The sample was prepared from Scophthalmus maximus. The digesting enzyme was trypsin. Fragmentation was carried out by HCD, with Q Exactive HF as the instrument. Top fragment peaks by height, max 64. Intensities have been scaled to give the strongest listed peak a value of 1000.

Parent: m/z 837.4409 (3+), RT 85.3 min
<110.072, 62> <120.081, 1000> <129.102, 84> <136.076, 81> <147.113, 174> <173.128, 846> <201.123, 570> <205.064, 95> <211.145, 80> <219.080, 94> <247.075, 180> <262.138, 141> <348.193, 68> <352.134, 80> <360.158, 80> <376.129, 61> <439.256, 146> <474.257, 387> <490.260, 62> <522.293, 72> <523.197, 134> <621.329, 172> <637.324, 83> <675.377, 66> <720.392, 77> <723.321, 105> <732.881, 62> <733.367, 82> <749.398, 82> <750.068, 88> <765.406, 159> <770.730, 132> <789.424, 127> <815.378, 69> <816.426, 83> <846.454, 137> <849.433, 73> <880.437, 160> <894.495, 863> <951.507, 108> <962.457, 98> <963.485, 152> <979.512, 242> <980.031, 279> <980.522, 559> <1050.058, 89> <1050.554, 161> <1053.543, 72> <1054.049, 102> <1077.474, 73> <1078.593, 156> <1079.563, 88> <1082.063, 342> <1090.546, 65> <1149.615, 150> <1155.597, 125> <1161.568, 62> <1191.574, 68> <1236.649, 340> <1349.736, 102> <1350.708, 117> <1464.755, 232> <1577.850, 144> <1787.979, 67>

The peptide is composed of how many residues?
Residues: 23.

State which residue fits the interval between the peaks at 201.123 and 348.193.
The spacing comes out at 147.070. That corresponds to phenylalanine (F), residue mass 147.068.

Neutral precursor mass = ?
Result 2509.301 Da; calc: (m/z − 1.00728) × 3.

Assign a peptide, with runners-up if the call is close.
SLFGM[Oxidation]GNPLLDISAVVDKDFLDK
Chance of being right: 0.90
Close rivals: none

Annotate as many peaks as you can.
120.081 (Imm-F) | 129.102 (y1-H2O) | 147.113 (y1) | 173.128 (a2) | 201.123 (b2) | 205.064 (GM[Oxidation] internal) | 211.145 (PL internal) | 262.138 (y2) | 348.193 (b3) | 352.134 (FGM[Oxidation] internal) | 376.129 (GM[Oxidation]GN internal) | 439.256 (PLLD internal) | 490.260 (y8++) | 522.293 (y4) | 637.324 (y5) | 675.377 (y12++) | 723.321 (b7) | 732.881 (y13++) | 765.406 (y6) | 770.730 (y21+++) | 789.424 (y14++) | 880.437 (y7) | 894.495 (y16++) | 951.507 (y17++) | 979.512 (y8) | 980.031 (y18++) | 1050.058 (y20-CH4SO++) | 1050.554 (y20-CH4SO++ isotope) | 1053.543 (y19++) | 1054.049 (y19++ isotope) | 1078.593 (y9) | 1082.063 (y20++) | 1149.615 (y10) | 1155.597 (y21++) | 1161.568 (b11) | 1236.649 (y11) | 1349.736 (y12) | 1464.755 (y13) | 1577.850 (y14) | 1787.979 (y16)